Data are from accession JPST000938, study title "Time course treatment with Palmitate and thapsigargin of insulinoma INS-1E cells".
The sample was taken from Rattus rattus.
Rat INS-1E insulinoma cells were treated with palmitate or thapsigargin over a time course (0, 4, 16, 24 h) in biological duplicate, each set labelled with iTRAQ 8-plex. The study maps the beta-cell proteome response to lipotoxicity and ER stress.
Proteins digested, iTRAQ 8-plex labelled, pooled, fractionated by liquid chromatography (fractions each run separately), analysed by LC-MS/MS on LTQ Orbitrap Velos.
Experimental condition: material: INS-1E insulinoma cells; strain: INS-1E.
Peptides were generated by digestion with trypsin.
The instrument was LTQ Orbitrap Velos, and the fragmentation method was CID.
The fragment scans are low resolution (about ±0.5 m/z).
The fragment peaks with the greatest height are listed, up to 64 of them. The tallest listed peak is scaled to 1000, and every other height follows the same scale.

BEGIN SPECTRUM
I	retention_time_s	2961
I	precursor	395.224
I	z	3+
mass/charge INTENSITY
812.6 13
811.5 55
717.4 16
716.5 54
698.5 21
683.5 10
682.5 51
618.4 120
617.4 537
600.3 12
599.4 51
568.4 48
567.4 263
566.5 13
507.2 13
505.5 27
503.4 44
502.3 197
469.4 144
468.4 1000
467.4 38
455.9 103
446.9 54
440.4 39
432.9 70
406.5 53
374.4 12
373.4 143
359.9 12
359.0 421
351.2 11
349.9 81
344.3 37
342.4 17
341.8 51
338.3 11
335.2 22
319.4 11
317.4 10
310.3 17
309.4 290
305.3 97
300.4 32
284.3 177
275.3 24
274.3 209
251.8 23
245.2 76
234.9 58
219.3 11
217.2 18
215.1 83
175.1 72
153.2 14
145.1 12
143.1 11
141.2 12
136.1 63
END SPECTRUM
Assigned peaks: 175.1 y1, 274.3 y2, 373.4 y3, 502.3 y4, 251.8 y4²⁺, 617.4 y5, 309.4 y5²⁺, 716.5 y6, 359.0 y6²⁺, 468.4 b1, 567.4 b2, 284.3 b2²⁺, 682.5 b3, 811.5 b4, 406.5 b4²⁺, 455.9 b5²⁺, 505.5 b6²⁺, 599.4 y5-H2O, 698.5 y6-H2O, 349.9 y6-H2O²⁺, 446.9 b5-H2O²⁺, 440.4 a1, 136.1 Y immonium, 374.4 y3 13C, 469.4 b1 13C, 503.4 y4 13C, 568.4 b2 13C, 600.3 y5-H2O 13C, 618.4 y5 13C, 683.5 b3 13C, 717.4 y6 13C, 812.6 b4 13C
ID: (+304.21)-YVDEVVR, firm
PTMs: an iTRAQ 8-plex tag on the N-terminus
Chemical formula: C46[13C]7H86N13[15N]O16
Monoisotopic mass: 1182.6551 Da
Share of listed intensity explained: 85%
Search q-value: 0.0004
From protein: Choline-phosphate cytidylyltransferase A (Pcyt1a, P19836)
Location: 141-147
Neutral mass: 1182.650 Da